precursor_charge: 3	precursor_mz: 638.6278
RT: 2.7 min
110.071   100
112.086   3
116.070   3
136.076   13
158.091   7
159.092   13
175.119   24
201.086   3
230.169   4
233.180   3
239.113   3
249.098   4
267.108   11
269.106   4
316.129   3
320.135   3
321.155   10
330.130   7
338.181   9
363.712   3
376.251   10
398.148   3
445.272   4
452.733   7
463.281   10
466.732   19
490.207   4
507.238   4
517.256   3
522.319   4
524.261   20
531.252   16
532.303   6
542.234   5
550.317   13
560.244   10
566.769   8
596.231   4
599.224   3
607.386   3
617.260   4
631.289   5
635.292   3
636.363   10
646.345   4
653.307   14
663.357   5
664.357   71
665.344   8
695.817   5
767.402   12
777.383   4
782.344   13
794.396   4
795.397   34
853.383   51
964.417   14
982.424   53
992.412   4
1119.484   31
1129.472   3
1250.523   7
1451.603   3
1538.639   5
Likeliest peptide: [TMTpro]-ASSNMHEAEEWYR
Estimated confidence: almost certain, 99%
Calculated mass: 1912.8699 Da
Bond coverage: 12 of 12
Taxon: Homo sapiens
Observed mass: 1912.862 Da
Explained peaks:
- imm(H), 110.071
- imm(R-NH3), 112.086
- imm(Y), 136.076
- y1-NH3, 158.091
- imm(W), 159.092
- y1, 175.119
- int EA, 201.086
- int HE-CO, 239.113
- int HE-H2O, 249.098
- int HE, 267.108
- int MH, 269.106
- int EW, 316.129
- y2-NH3, 321.155
- int EAE, 330.130
- y2, 338.181
- b1, 376.251
- int MHE, 398.148
- b2-H2O, 445.272
- b2, 463.281
- b6^2, 466.732
- y3-NH3, 507.238
- a3, 522.319
- y3, 524.261
- b7^2, 531.252
- b3-H2O, 532.303
- b3, 550.317
- y8^2, 560.244
- b8^2, 566.769
- b9^2, 631.289
- y4-H2O, 635.292
- a4, 636.363
- b4-H2O, 646.345
- y4, 653.307
- b4, 664.357
- b10^2, 695.817
- a5, 767.402
- b5-H2O, 777.383
- y5, 782.344
- b5, 795.397
- y6, 853.383
- y7-H2O, 964.417
- y7, 982.424
- y8, 1119.484
- y9, 1250.523
- y11, 1451.603
- y12, 1538.639

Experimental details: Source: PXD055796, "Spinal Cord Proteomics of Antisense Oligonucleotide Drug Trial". The biological material was derived from Homo sapiens. Sample details: run type: fraction series; material: spinal cord tissue; extract: high-pH reversed-phase peptide fraction; fraction: 43. Cleavage enzyme: trypsin. Instrument and fragmentation method: Orbitrap Astral, HCD.